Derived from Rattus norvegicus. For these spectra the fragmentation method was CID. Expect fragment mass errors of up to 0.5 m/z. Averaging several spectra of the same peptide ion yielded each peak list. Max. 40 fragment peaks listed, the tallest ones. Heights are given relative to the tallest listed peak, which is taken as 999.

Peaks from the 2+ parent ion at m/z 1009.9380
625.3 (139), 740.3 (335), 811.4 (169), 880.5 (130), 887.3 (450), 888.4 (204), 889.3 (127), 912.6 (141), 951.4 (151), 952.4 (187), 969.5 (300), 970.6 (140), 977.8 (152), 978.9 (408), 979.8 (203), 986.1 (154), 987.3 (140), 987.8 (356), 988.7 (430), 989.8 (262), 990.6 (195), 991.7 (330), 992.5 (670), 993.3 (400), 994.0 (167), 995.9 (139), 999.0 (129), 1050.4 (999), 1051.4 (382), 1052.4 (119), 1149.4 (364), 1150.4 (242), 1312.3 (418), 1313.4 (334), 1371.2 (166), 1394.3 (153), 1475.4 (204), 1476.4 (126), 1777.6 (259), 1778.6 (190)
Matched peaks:
625.3	y5
740.3	y6
880.5	y14-H2O++
887.3	y7
888.4	y7 iso1
951.4	b8-H2O
952.4	b8-NH3
969.5	b8
970.6	b8 iso1
1050.4	y8
1051.4	y8 iso1
1149.4	y9
1150.4	y9 iso1
1312.3	y10
1313.4	y10 iso1
1475.4	y11
1476.4	y11 iso1
1777.6	y14
1778.6	y14 iso1
Ranked matches:
* LQSTNYYVYFDTDM[+15.9949]DK (0.99)
Modified residues: oxidation on M14
Chemical formula: C90H127N19O32S
Backbone bonds with an ion: 8 of 15
Protein: All-trans-retinol 13,14-reductase (Retsat, Q8VHE9)
Order not shown by the fragments: L1-Q2, S3-N5, T12-K16